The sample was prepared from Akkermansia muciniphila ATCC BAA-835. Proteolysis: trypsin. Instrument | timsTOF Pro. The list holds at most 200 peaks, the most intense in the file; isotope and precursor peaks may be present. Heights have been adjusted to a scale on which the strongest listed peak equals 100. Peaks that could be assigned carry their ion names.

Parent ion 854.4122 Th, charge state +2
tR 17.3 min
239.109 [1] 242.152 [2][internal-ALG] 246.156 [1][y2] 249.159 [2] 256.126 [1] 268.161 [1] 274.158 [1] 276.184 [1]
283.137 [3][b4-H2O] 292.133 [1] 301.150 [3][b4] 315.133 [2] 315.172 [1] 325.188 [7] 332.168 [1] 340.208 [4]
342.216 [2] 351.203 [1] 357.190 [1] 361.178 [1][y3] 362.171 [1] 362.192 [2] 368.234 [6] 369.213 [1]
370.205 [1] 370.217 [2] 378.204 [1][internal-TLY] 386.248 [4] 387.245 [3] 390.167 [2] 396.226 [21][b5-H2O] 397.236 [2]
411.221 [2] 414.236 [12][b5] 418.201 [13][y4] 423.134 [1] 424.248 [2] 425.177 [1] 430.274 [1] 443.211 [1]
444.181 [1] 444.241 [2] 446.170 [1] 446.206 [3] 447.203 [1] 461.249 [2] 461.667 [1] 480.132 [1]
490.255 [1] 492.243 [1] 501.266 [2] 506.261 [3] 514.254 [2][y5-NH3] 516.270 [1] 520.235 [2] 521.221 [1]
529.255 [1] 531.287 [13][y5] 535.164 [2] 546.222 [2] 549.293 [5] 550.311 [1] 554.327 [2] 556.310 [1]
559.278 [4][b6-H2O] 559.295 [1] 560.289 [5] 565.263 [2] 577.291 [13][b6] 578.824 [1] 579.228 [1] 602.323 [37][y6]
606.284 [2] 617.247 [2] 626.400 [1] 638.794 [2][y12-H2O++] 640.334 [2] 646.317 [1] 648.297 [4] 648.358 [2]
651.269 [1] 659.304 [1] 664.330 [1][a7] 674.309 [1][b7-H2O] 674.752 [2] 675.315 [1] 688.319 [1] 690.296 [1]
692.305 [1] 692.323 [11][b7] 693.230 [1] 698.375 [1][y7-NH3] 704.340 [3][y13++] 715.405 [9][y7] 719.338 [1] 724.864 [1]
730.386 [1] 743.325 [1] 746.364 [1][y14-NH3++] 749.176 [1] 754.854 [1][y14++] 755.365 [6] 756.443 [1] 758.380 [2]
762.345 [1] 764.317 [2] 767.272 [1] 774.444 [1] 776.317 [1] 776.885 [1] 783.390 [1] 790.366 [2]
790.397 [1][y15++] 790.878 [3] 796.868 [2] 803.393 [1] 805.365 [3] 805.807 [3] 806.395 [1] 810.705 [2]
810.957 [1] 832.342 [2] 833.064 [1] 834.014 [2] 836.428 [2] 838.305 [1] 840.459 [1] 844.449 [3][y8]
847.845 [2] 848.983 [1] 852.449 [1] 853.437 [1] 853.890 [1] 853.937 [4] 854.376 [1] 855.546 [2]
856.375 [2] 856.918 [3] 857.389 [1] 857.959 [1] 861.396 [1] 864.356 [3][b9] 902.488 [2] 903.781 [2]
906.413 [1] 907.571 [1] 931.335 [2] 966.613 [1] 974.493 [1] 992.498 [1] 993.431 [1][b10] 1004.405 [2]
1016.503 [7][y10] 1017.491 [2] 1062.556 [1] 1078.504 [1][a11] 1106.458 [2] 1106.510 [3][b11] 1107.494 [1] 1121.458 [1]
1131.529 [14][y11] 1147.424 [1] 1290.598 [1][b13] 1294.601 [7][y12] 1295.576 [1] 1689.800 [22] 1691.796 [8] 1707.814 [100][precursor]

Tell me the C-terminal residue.
Arginine, R.

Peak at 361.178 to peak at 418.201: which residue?
The difference is 57.023, which corresponds to glycine (G), residue mass 57.021.

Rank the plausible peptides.
GAATLYDGDEIALGDAR (very high)

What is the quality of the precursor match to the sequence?
With a calculated m/z of 854.4128, the error comes to -0.8 ppm.

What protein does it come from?
FHA domain containing protein (Amuc_0726, B2UQ28), residues 77 to 93.

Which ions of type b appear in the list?
b4, b5, b6, b7, b9, b10, b11 and b13.